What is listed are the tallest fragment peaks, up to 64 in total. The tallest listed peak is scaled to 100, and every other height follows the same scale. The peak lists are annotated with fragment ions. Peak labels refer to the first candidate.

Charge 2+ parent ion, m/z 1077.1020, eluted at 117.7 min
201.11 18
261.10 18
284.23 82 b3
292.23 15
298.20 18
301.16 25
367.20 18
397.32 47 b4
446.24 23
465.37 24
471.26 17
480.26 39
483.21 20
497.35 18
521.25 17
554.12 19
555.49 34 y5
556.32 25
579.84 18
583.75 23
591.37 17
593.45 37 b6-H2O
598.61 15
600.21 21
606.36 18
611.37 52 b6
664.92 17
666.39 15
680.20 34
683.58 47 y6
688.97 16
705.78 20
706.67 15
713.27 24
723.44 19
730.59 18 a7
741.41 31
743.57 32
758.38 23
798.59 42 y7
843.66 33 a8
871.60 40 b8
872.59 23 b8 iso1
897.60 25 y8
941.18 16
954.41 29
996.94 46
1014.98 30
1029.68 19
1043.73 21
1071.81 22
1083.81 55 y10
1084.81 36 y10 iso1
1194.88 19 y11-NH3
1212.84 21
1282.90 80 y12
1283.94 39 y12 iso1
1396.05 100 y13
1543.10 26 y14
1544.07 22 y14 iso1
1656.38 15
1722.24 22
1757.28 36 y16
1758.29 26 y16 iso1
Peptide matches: {"PADLTLFLAQSVVDQPALVR": "almost certain"}
Modifications: none; Explained intensity: 50%; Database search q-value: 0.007; Protein: Uncharacterized protein (DR_2009, Q9RSW2); Residues: 8-27; Measured neutral mass: 2152.189 Da

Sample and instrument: Proteins were cut into peptides with trypsin. The fragmentation method was HCD. Fragment masses are of low resolution, good to about 0.5 m/z.